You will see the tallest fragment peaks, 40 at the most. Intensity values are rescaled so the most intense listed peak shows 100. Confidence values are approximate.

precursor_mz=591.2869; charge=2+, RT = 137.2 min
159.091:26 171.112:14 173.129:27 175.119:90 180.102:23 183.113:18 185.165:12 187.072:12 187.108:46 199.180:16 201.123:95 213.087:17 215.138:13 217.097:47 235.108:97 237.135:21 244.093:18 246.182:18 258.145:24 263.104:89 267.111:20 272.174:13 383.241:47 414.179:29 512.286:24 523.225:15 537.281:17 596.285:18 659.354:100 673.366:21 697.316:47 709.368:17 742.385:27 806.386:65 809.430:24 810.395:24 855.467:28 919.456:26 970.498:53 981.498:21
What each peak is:
- y2, 246.182
- y3, 383.241
- y4, 512.286
- y5, 659.354
- y6, 806.386
- b2, 263.104
- b4, 523.225
- y6-64, 742.385
- y8-64, 970.498
- a2, 235.108
- int(FEH), 414.179
Best candidate: FDLM[+15.9949]FEHVK
Match probability: 0.99
Modified residues: oxidation on M4
Elemental formula: C55H80N12O15S
Matched intensity: 41%
Measured neutral mass: 1180.559 Da

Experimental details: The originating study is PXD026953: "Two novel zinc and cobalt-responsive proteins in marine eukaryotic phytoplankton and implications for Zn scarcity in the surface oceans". Recorded for this sample: organism: Thalassiosira pseudonana; strain: CCMP1335; material: whole cells; treatment: cobalt added (no zinc); time: log phase; medium: EDTA-buffered trace metal seawater medium. Proteins were cut into peptides with trypsin. Source instrument: Q Exactive.